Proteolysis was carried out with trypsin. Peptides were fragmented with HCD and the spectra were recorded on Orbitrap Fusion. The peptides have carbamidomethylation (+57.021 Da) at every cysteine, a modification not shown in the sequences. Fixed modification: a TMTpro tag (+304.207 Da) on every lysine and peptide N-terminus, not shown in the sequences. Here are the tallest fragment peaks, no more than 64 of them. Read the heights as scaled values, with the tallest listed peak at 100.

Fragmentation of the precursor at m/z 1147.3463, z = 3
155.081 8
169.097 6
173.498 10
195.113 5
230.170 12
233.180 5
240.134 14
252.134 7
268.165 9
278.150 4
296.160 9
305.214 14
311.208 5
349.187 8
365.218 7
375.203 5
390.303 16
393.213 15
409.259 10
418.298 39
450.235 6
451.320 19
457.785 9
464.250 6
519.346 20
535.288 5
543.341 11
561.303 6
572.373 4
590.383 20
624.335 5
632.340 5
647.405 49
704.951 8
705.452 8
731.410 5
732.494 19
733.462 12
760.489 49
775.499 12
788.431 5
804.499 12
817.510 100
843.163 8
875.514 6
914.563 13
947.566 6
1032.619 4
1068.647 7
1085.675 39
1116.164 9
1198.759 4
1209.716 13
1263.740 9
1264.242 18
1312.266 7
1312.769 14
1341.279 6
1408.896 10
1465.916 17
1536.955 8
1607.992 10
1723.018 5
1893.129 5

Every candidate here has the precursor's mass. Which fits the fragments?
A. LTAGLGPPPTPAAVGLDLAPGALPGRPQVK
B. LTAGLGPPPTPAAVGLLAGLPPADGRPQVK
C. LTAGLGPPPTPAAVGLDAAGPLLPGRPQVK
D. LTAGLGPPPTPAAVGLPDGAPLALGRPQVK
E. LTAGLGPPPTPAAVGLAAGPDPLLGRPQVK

C, namely LTAGLGPPPTPAAVGLDAAGPLLPGRPQVK. The matched b and y ions number 20 for A, 15 for B, 25 for C, 15 for D and 15 for E.

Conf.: high
Labelled peaks:
451.320,y1+
775.499,y4+
1085.675,y7+
543.341,y7++
1198.759,y8+
1408.896,y10+
704.951,y10++
1465.916,y11+
733.462,y11++
1536.955,y12+
1607.992,y13+
804.499,y13++
1723.018,y14+
1893.129,y16+
1116.164,y20++
1263.740,y23++
1312.266,y24++
418.298,b1+
519.346,b2+
590.383,b3+
647.405,b4+
760.489,b5+
817.510,b6+
914.563,b7+
1209.716,b10+
1068.647,y7-NH3+
572.373,b3-H2O+
390.303,a1+
732.494,a5+
155.081,internal-GP
169.097,internal-PA
195.113,internal-PP
240.134,internal-PAA
252.134,internal-GPP
268.165,internal-LGP
278.150,internal-PPT-H2O
296.160,internal-PPT
349.187,internal-GPPP
365.218,internal-LGPP
393.213,internal-PPPT
464.250,internal-PPTPA
535.288,internal-PPTPAA
561.303,internal-PPPTPA
305.214,intact tag
705.452,y10++ isotope
1264.242,y23++ isotope
1312.769,y24++ isotope